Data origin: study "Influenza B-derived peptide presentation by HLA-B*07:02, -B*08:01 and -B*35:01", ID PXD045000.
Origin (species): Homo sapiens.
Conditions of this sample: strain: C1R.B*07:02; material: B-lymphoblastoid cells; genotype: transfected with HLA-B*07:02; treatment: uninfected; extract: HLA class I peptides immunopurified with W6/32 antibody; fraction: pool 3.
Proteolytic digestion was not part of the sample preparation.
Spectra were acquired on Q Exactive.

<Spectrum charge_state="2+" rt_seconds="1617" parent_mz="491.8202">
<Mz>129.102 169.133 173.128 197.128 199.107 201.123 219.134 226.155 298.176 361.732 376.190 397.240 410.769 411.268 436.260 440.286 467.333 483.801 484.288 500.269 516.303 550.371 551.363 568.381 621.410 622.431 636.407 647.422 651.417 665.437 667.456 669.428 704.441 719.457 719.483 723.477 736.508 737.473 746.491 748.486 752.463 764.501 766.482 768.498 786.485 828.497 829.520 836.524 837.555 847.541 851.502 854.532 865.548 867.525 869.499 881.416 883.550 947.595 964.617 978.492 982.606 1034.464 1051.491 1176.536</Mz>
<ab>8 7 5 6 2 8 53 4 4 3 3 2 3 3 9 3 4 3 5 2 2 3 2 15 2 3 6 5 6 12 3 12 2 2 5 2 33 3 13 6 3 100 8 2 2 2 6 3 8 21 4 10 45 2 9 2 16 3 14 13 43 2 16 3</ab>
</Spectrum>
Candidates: {"KPKITPVTV": "very strong"}
PTMs: none
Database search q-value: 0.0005
Protein: Nucleolar and coiled-body phosphoprotein 1 (NOLC1, Q14978)
Species: Homo sapiens
Matched peaks: 219.13: y2; 516.30: y5; 854.53: y8; 226.16: b2; 467.33: b4; 568.38: b5; 665.44: b6; 764.50: b7; 865.55: b8; 201.12: y2-H2O; 397.24: y4-H2O; 836.52: y8-H2O; 550.37: b5-H2O; 647.42: b6-H2O; 746.49: b7-H2O; 847.54: b8-H2O; 736.51: a7; 837.56: a8; 169.13: internal-PV-CO; 197.13: internal-PV; 199.11: internal-TP; 298.18: internal-TPV; 440.29: internal-PKIT; 636.41: internal-PKITPV